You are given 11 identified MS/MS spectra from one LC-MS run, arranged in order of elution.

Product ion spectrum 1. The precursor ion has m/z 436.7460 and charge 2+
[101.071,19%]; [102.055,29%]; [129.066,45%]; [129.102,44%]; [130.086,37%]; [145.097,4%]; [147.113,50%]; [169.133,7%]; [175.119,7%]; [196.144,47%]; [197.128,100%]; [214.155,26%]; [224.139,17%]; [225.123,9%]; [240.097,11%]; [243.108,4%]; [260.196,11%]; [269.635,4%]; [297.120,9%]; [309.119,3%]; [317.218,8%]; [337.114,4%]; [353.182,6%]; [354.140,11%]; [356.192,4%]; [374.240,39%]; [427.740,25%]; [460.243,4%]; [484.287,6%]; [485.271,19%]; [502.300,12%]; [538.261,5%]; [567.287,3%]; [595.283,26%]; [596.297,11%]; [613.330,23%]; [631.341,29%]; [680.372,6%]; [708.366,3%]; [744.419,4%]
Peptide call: QIEQGGLK (99%)
Protein: Uncharacterized protein (Synpcc7942_0114, Q31S23)
Fragment assignments: 101.071 a1 | 102.055 imm E | 129.102 y1-18 | 130.086 y1-17 | 147.113 y1 | 214.155 a2 | 224.139 b2-18 | 225.123 b2-17 | 243.108 QGG internal | 260.196 y2 | 317.218 y3 | 353.182 b3-18 | 356.192 QGGL internal | 374.240 y4 | 427.740 p-18^2 | 485.271 y5-17 | 502.300 y5 | 538.261 b5-18 | 595.283 b6-18 | 613.330 y6-18 | 631.341 y6 | 708.366 b7-18 | 744.419 y7

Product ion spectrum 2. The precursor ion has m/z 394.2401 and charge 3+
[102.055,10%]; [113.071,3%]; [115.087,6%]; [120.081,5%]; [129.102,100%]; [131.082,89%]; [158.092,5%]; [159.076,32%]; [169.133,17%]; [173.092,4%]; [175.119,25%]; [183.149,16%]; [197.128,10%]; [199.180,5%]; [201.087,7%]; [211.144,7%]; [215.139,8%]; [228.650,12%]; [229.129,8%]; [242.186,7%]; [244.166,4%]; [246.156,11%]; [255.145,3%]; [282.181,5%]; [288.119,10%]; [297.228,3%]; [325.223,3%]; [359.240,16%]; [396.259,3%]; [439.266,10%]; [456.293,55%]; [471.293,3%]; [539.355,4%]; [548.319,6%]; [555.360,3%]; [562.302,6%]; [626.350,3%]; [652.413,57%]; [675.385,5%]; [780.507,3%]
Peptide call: SAELKPVPLAR (99%)
Protein: DUF2854 domain-containing protein (Synpcc7942_1497, Q31N42)
Fragment assignments: 102.055 imm E | 131.082 a2 | 158.092 y1-17 | 159.076 b2 | 169.133 PV-28 internal | 173.092 AE-28 internal | 175.119 y1 | 183.149 PL-28 internal | 197.128 PV internal | 201.087 AE internal | 211.144 PL internal | 228.650 y4^2 | 229.129 y2-17 | 242.186 LK internal | 246.156 y2 | 282.181 PLA internal | 288.119 b3 | 325.223 KPV internal | 359.240 y3 | 439.266 y4-17 | 456.293 y4 | 555.360 y5 | 626.350 b6 | 652.413 y6 | 780.507 y7

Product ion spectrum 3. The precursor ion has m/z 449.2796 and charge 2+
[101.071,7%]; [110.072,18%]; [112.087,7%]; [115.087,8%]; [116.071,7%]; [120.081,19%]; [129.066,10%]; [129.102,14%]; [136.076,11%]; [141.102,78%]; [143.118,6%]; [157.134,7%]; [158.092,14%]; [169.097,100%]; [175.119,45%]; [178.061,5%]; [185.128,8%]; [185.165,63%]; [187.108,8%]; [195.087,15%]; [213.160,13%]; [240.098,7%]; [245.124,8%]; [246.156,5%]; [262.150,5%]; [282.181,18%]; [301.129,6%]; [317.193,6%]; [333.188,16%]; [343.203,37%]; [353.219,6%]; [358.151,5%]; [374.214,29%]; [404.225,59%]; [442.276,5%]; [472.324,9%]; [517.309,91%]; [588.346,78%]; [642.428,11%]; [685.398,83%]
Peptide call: LVPAIAASR (99%)
Protein: histidine kinase (Synpcc7942_2242, Q31KZ7)
Fragment assignments: 112.087 imm R-17 | 141.102 PA-28 internal | 157.134 AI-28 internal | 158.092 y1-17 | 169.097 PA internal | 175.119 y1 | 185.128 AI internal | 185.165 a2 | 213.160 b2 | 245.124 y2-17 | 262.150 y2 | 282.181 PAI internal | 333.188 y3 | 343.203 y7^2 | 353.219 PAIA internal | 404.225 y4 | 517.309 y5 | 588.346 y6 | 685.398 y7

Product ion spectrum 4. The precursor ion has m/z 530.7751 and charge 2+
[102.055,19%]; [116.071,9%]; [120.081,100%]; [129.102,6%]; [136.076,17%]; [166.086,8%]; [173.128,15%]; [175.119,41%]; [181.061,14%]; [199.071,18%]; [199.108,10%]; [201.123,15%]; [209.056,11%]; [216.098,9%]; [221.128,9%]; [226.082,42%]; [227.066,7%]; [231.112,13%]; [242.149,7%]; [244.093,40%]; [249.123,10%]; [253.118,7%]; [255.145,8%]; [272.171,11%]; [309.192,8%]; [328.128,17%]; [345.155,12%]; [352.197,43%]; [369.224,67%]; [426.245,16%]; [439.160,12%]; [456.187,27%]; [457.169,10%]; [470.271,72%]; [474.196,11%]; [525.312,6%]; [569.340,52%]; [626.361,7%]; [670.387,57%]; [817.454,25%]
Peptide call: ENFTVTPPR (99%)
Protein: Photosystem II extrinsic protein U (psbU, Q31M07)
Fragment assignments: 102.055 a1 | 120.081 imm F | 173.128 TV-28 internal | 175.119 y1 | 199.108 TP internal | 201.123 TV internal | 216.098 a2 | 221.128 FT-28 internal | 226.082 b2-18 | 227.066 b2-17 | 231.112 FT-18 internal | 244.093 b2 | 249.123 FT internal | 255.145 y2-17 | 272.171 y2 | 352.197 y3-17 | 369.224 y3 | 470.271 y4 | 474.196 b4-18 | 569.340 y5 | 670.387 y6 | 817.454 y7

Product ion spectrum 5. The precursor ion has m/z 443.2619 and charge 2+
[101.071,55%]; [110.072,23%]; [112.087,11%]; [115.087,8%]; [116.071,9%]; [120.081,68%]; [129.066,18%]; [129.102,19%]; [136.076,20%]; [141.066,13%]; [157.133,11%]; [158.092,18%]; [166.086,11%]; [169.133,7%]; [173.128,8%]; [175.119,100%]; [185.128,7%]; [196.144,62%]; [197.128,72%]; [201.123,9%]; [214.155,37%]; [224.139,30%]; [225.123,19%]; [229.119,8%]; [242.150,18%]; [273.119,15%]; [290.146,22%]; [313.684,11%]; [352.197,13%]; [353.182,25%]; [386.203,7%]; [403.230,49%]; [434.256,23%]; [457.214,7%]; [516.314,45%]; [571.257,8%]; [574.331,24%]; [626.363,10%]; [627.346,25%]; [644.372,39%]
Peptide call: QLQILDR (99%)
Protein: ATP phosphoribosyltransferase (hisG, Q31Q54)
Fragment assignments: 101.071 a1 | 112.087 imm R-17 | 158.092 y1-17 | 175.119 y1 | 201.123 LD-28 internal | 214.155 a2 | 224.139 b2-18 | 225.123 b2-17 | 229.119 LD internal | 242.150 b2 | 273.119 y2-17 | 290.146 y2 | 313.684 y5-18^2 | 352.197 b3-18 | 353.182 b3-17 | 386.203 y3-17 | 403.230 y3 | 434.256 p-18^2 | 516.314 y4 | 626.363 y5-18 | 627.346 y5-17 | 644.372 y5

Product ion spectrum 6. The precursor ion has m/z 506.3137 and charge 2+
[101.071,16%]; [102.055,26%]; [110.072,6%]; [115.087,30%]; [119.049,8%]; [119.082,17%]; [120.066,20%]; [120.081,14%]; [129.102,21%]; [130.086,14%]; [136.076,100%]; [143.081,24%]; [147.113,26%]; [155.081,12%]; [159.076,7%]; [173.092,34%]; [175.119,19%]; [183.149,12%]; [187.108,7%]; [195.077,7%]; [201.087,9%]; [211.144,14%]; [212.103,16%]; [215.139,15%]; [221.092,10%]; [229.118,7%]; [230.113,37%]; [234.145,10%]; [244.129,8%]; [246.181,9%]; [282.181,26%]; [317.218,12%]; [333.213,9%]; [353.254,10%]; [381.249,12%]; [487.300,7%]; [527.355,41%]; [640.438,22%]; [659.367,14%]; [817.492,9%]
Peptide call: AATQLPLAVK (99%)
Protein: Dihydroorotate dehydrogenase catalytic domain-containing protein (Synpcc7942_2385, Q31KK4)
Fragment assignments: 101.071 imm Q | 115.087 a2 | 129.102 y1-18 | 130.086 y1-17 | 143.081 b2 | 147.113 y1 | 244.129 b3 | 246.181 y2 | 282.181 PLA internal | 317.218 y3 | 381.249 PLAV internal | 527.355 y5 | 640.438 y6

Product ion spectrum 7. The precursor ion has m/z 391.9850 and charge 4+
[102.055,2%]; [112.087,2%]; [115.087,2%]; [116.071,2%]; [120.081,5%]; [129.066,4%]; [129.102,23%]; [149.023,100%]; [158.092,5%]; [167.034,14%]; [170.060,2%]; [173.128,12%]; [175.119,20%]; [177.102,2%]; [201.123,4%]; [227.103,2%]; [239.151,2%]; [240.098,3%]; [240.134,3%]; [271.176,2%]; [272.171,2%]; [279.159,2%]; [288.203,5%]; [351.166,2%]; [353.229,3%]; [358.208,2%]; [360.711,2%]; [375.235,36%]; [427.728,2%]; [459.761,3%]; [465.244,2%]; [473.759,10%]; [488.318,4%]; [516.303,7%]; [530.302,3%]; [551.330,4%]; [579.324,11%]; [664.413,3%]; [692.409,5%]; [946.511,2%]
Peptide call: EQKPVRPELISLR (90%)
Fragment assignments: 102.055 a1 | 112.087 imm R-17 | 158.092 y1-17 | 175.119 y1 | 240.098 b2-18 | 271.176 y2-17 | 288.203 y2 | 353.229 PVR internal | 358.208 a3 | 360.711 b6-18^2 | 375.235 y3 | 465.244 b4-18 | 473.759 b8-18^2 | 488.318 y4 | 530.302 b9-18^2 | 579.324 PVRPE internal | 692.409 PVRPEL internal | 946.511 b8-18

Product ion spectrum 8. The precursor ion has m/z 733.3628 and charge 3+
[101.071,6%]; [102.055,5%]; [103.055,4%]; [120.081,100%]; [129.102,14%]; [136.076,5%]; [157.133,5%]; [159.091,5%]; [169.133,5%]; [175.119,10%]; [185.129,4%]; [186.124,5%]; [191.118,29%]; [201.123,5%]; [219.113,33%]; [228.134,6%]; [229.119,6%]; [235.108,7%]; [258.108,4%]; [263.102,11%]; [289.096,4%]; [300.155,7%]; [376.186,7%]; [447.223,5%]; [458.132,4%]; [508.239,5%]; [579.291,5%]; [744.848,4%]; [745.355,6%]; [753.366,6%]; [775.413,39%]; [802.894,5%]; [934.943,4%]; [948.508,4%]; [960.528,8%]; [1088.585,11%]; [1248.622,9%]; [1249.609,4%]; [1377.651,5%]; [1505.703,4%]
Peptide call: FALDFVQEC(+57.02)GAGKPVMTATR (99%)
Fragment assignments: 101.071 imm Q | 102.055 imm E | 120.081 imm F | 157.133 AL-28 internal | 175.119 y1 | 185.129 AL internal | 186.124 GK internal | 191.118 a2 | 201.123 LD-28 internal | 219.113 b2 | 228.134 VQ internal | 229.119 LD internal | 235.108 DF-28 internal | 258.108 QE internal | 263.102 DF internal | 289.096 C(+57.02)GA internal | 300.155 ALD internal | 376.186 LDF internal | 447.223 b4 | 579.291 y5 | 744.848 y14-17^2 | 745.355 y14-17^2 iso1 | 753.366 y14^2 | 775.413 y7 | 802.894 y15^2 | 960.528 y9 | 1088.585 y11 | 1248.622 y12 | 1377.651 y13

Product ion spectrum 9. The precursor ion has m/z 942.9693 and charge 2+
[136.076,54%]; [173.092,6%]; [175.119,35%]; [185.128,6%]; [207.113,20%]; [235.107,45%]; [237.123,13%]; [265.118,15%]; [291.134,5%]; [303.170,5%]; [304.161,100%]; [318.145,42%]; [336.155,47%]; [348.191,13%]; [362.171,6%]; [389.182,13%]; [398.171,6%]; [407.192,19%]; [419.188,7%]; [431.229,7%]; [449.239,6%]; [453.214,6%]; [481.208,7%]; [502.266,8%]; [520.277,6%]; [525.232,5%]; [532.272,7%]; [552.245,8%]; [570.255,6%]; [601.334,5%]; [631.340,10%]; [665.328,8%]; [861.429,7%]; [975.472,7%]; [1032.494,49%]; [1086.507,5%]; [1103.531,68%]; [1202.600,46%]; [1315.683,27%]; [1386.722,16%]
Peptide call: YATYALVAGNTEVLDER (99%)
Protein: Allophycocyanin, beta subunit (apcF, O50209)
Fragment assignments: 136.076 imm Y | 173.092 AT internal | 175.119 y1 | 185.128 AL internal | 207.113 a2 | 235.107 b2 | 237.123 TY-28 internal | 265.118 TY internal | 304.161 y2 | 318.145 b3-18 | 336.155 b3 | 348.191 YAL internal | 407.192 ATYA internal | 419.188 y3 | 449.239 TYAL internal | 481.208 b4-18 | 532.272 y4 | 552.245 b5-18 | 570.255 b5 | 631.340 y5 | 665.328 b6-18 | 861.429 y7 | 975.472 y8 | 1032.494 y9 | 1086.507 y10-17 | 1103.531 y10 | 1202.600 y11 | 1315.683 y12 | 1386.722 y13

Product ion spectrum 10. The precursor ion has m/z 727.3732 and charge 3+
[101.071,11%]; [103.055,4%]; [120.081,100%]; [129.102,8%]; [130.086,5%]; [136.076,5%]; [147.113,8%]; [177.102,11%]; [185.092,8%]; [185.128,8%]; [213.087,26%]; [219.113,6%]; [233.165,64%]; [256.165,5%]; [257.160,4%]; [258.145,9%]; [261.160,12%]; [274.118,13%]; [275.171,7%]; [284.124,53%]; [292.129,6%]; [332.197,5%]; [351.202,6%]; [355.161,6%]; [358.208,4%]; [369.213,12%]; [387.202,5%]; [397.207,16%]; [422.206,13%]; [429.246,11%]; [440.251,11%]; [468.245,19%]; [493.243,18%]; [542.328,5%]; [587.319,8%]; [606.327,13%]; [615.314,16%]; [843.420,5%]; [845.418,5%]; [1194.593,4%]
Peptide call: FIPDALAFLDTNQQLAM(+15.99)QK (90%)
Fragment assignments: 101.071 imm Q | 120.081 imm F | 129.102 y1-18 | 130.086 y1-17 | 147.113 y1 | 185.092 PD-28 internal | 185.128 AL internal | 213.087 PD internal | 219.113 AF internal | 233.165 a2 | 256.165 ALA internal | 257.160 y2-18 | 258.145 y2-17 | 261.160 b2 | 275.171 y2 | 284.124 PDA internal | 332.197 LAF internal | 358.208 b3 | 397.207 IPDA internal | 422.206 y3 | 429.246 y4-64 | 468.245 PDALA internal | 493.243 y4 | 542.328 y5-64 | 606.327 y5 | 615.314 PDALAF internal | 845.418 y7-17

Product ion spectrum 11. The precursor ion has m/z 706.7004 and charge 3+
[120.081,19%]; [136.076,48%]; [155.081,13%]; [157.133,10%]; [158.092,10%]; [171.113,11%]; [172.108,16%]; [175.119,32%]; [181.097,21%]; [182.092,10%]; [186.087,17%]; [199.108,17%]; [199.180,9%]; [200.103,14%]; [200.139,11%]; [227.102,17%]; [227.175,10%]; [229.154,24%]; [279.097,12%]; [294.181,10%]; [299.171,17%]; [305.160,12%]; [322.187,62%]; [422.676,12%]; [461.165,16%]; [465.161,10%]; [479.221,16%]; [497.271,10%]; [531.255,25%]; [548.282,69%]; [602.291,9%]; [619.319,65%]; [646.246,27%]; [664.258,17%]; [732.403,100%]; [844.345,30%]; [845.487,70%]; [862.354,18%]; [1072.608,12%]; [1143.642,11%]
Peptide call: QAYDADPTLANLLLAPEFR (99%)
Fragment assignments: 120.081 imm F | 136.076 imm Y | 158.092 y1-17 | 171.113 PT-28 internal | 172.108 a2 | 175.119 y1 | 181.097 PT-18 internal | 182.092 b2-18 | 186.087 AN internal | 199.108 PT internal | 199.180 LL-28 internal | 200.103 b2 | 227.102 PE internal | 227.175 LL internal | 279.097 YD internal | 299.171 LAN internal | 305.160 y2-17 | 322.187 y2 | 461.165 b4-17 | 465.161 YDAD internal | 497.271 PTLAN internal | 531.255 y4-17 | 548.282 y4 | 602.291 y5-17 | 619.319 y5 | 646.246 b6-18 | 664.258 b6 | 732.403 y6 | 844.345 b8-18 | 845.487 y7 | 862.354 b8 | 1072.608 y9 | 1143.642 y10

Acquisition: The sample under study is from Synechococcus elongatus PCC 7942 = FACHB-805. The study examines how thylakoid membranes and photosynthetic complexes are formed in the cyanobacterium Synechococcus elongatus PCC 7942. Thylakoid biogenesis was modulated by light: cultures were grown 14 days under growth light or high light, then the high-light culture was moved to low light for 5 days. Thylakoid membrane proteomes were compared across these stages by label-free quantification. Isolated thylakoid membranes digested in-solution with trypsin (Rapigest, ammonium bicarbonate), C18 StageTip desalting; nanoLC-MS/MS on a Q Exactive in data-dependent top-10 mode; label-free quantification in Progenesis QI. Digestion: trypsin. Instrument of acquisition: Q Exactive.